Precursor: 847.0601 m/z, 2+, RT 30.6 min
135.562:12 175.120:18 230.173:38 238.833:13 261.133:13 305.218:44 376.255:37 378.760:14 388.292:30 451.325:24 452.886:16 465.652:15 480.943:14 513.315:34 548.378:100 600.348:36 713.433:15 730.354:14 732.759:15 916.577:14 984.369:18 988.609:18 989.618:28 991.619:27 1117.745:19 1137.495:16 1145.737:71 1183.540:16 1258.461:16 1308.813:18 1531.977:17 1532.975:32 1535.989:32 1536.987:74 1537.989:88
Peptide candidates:
  [+304.2071]-AHSLK[+304.2071]PK[+304.2071] (high)
Calculated mass: 1692.0868 Da
Bond coverage: 6 of 6
Source protein: MAP kinase-activating death domain protein (Madd, Q80U28)
Protein positions: 1254-1260
Peak annotations: 305.218 (intact tag), 376.255 (b1), 451.325 (y1), 513.315 (b2), 548.378 (y2), 600.348 (b3), 713.433 (b4), 1117.745 (a5), 1145.737 (b5)

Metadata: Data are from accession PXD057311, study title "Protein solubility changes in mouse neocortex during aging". Material from Mus musculus was analysed. Sample conditions: run type: fraction series; material: neocortex; fraction: basic pH fraction 30. Protease: trypsin. Spectra were acquired by HCD fragmentation; the instrument was Orbitrap Exploris 480.